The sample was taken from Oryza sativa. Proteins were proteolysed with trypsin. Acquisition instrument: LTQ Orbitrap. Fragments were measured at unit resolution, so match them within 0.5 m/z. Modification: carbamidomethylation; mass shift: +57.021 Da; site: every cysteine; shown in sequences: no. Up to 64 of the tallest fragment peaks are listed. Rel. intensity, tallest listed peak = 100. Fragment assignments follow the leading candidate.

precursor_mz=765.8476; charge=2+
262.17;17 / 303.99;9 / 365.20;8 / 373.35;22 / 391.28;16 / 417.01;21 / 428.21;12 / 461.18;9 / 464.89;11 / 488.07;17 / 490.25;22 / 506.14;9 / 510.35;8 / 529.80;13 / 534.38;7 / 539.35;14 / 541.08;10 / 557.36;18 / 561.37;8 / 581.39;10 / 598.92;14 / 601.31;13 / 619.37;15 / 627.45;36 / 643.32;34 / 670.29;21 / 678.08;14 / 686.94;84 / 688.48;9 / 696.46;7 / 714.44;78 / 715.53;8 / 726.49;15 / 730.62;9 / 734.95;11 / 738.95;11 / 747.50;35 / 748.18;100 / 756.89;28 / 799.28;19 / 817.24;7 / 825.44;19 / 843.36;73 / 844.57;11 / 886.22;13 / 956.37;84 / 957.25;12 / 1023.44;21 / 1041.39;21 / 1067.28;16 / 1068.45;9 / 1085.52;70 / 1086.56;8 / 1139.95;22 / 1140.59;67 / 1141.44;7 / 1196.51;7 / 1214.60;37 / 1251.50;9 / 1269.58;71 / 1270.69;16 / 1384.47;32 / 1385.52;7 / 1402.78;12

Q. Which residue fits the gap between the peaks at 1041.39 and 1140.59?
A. Taking the difference yields 99.20, in agreement with valine (V), residue mass 99.07.

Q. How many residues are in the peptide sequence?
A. Residue count: 14.

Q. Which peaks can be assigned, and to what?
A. y2 at 262.17 | y3 at 391.28 | b5-H2O at 428.21 | y4 at 490.25 | y9-H2O^2+ at 534.38 | b6-H2O at 557.36 | y5 at 627.45 | y11^2+ at 643.32 | b7-H2O at 670.29 | y12^2+ at 686.94 | b7 at 688.48 | y6-H2O at 696.46 | y6 at 714.44 | y6 13C at 715.53 | precursor-H2O^2+ at 756.89 | b8-H2O at 799.28 | b8 at 817.24 | y7-H2O at 825.44 | y7 at 843.36 | y8 at 956.37 | y8 13C at 957.25 | b10-H2O at 1023.44 | b10 at 1041.39 | y9 at 1085.52 | y9 13C at 1086.56 | b11 at 1140.59 | b11 13C at 1141.44 | y10-H2O at 1196.51 | y10 at 1214.60 | b12-H2O at 1251.50 | b12 at 1269.58 | b12 13C at 1270.69 | b13 at 1384.47 | b13 13C at 1385.52

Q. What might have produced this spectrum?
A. GTSAEELESHVEDK
Probability: 0.99
Other candidates: none close